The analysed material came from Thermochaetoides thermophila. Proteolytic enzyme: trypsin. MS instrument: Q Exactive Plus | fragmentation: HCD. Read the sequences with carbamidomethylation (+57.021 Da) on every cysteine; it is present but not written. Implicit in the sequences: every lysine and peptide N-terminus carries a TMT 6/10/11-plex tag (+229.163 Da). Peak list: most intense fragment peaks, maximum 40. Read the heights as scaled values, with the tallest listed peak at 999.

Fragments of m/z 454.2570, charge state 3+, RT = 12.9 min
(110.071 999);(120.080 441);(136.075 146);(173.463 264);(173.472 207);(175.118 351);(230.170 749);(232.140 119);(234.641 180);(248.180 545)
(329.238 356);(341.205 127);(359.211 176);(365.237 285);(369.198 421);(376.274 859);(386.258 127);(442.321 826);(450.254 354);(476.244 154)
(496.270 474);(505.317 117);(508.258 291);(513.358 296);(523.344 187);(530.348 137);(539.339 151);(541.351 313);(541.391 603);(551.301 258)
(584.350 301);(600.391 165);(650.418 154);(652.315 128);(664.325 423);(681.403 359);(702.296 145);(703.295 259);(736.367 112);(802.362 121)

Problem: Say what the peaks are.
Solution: y_1 +K (376.274), y_2 +F (523.344), b_1 +E (359.211), b_2 +H (496.270), immonium H (110.071), immonium F (120.080), whole tag (230.170)

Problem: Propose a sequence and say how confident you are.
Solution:
1) EHVNEFK	good, 95%